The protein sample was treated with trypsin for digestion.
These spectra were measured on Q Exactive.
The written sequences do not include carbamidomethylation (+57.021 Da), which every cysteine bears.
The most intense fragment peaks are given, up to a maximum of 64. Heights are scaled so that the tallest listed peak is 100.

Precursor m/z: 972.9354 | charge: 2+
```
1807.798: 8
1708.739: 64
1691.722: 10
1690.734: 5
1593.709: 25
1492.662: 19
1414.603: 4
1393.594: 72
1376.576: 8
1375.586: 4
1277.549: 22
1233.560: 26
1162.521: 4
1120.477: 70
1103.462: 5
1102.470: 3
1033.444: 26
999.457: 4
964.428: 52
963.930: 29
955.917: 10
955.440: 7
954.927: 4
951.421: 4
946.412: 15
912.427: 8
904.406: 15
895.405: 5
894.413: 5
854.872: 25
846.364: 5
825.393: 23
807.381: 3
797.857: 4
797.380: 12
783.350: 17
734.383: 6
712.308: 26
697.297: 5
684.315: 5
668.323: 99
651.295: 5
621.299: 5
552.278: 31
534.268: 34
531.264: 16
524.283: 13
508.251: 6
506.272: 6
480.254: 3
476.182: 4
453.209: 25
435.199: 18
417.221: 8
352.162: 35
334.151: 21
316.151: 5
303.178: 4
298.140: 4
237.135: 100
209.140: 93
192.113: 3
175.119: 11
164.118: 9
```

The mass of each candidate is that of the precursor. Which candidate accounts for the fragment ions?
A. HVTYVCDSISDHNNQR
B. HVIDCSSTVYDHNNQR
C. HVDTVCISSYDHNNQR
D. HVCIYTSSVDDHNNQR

Option C. b and y ions matched in the spectrum: 14 for A, 18 for B, 29 for C and 14 for D.

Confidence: 99%
Fragment annotation:
ion	m/z
y1	175.119
a2	209.140
b2	237.135
VDT-H2O internal	298.140
y2	303.178
VDT internal	316.151
b3-H2O	334.151
b3	352.162
y3	417.221
b4-H2O	435.199
b4	453.209
DTVC internal	476.182
a5	524.283
y4	531.264
b5-H2O	534.268
b5	552.278
y5-NH3	651.295
y5	668.323
a6	684.315
y11²⁺	697.297
b6	712.308
y6	783.350
b7-H2O	807.381
b7	825.393
y14-NH3²⁺	846.364
y14²⁺	854.872
b8-H2O	894.413
y15-H2O²⁺	895.405
y15²⁺	904.406
b8	912.427
y7	946.412
prec-H2O²⁺	963.930
prec-NH3²⁺	964.428
b9	999.457
y8	1033.444
y9-H2O	1102.470
y9	1120.477
b10	1162.521
y10	1233.560
b11	1277.549
y11-H2O	1375.586
y11-NH3	1376.576
y11	1393.594
b12	1414.603
y12	1492.662
y13	1593.709
y14-H2O	1690.734
y14-NH3	1691.722
y14	1708.739
y15	1807.798